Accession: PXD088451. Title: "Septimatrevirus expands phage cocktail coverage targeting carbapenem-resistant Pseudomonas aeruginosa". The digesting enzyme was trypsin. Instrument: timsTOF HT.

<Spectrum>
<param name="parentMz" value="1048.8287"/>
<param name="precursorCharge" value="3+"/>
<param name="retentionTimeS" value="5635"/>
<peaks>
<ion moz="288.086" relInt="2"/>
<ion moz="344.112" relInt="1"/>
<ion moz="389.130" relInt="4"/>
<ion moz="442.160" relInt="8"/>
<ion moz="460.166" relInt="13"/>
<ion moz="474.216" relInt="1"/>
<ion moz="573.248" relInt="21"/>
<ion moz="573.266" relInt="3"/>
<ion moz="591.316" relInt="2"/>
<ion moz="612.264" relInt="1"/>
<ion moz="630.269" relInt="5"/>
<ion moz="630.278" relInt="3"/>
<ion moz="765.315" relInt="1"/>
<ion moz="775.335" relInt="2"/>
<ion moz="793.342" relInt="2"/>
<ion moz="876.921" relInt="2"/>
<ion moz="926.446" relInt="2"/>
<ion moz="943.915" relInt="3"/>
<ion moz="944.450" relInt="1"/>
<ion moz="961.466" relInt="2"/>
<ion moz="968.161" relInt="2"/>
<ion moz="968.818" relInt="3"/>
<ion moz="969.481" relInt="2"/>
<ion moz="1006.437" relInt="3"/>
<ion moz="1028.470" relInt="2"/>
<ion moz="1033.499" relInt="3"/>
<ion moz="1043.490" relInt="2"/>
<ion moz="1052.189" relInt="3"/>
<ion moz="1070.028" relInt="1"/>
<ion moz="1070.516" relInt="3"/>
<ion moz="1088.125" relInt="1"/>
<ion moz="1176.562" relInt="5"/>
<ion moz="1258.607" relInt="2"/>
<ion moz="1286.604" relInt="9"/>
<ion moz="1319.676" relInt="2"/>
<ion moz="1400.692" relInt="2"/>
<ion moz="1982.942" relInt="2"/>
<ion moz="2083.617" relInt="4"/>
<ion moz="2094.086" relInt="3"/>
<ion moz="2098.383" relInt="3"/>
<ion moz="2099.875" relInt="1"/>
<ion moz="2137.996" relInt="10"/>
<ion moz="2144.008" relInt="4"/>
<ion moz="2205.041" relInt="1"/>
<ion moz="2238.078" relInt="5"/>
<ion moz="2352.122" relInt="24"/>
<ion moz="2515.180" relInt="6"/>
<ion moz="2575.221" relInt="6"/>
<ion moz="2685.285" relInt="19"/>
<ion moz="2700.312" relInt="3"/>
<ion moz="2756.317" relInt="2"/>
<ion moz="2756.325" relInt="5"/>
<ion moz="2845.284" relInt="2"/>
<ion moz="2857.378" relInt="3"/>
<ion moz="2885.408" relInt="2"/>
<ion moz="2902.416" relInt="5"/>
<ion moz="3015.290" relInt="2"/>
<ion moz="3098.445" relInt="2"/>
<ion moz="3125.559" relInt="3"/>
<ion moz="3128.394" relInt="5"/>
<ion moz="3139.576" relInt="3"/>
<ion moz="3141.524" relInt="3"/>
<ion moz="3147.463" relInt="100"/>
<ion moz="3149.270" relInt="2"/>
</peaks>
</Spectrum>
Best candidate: GDDTAIGYNVGVMVDLTDDTTWGLTYHSK
Match confidence: 90%
Could also be: none found
Modifications: none; Precursor mass error: +7.9 ppm; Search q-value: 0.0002; Order not fixed by the main ion series: G1-D3, G11-V12, D15-K29
Fragment assignments:
- b3, 288.086
- b4, 389.130
- b5-18, 442.160
- b5, 460.166
- b6, 573.248
- b7-18, 612.264
- b7, 630.269
- b8-18, 775.335
- b8, 793.342
- y15(2+), 876.921
- y16(2+), 926.446
- b10, 1006.437
- y19(2+), 1070.028
- y21(2+), 1176.562
- y23(2+), 1286.604
- y17, 1982.942
- y20, 2238.078
- y21, 2352.122
- y22, 2515.180
- y24, 2685.285
- y25, 2756.325
- y26, 2857.378